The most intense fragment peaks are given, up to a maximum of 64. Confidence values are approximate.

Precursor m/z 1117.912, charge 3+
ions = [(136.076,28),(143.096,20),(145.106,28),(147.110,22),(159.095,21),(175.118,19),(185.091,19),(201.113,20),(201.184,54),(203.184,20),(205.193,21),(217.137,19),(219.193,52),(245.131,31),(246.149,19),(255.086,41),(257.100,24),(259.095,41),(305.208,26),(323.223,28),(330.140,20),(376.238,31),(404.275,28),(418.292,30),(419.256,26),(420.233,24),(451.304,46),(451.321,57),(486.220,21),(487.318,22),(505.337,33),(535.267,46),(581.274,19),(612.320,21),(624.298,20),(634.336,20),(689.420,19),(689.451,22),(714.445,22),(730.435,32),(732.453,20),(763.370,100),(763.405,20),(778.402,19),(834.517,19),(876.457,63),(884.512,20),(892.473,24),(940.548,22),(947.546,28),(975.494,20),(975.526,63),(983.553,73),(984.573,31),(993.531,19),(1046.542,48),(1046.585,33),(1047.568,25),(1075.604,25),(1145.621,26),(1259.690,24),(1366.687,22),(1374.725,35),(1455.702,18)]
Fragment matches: 451.32 is y1, 892.47 is y4, 993.53 is y5, 420.23 is b1, 535.27 is b2, 634.34 is b3, 763.37 is b4, 876.46 is b5, 975.53 is b6, 1046.59 is b7, 1145.62 is b8, 1259.69 is b9, 1374.73 is b10, 1455.70 is y9-CH4SO, 136.08 is imm. Y
Assignment: (itraq8)-DDVELVAVNDPFITTDYM(ox)TYMFK(itraq8) [98%]
Calculated monoisotopic mass: 3350.6552 Da; Intensity explained: 30%; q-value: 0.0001; Observed mass: 3350.714 Da; Order taken from the database: P11-M18, Y20-F22

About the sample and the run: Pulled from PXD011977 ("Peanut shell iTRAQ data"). The sample under study is from Arachis hypogaea. Sample details: run type: fraction series; material: shell; extract: high-pH reversed-phase peptide fraction; itraq channels: mixed treatment conditions. Protease for the digest: trypsin. The peptides were measured on TripleTOF 5600.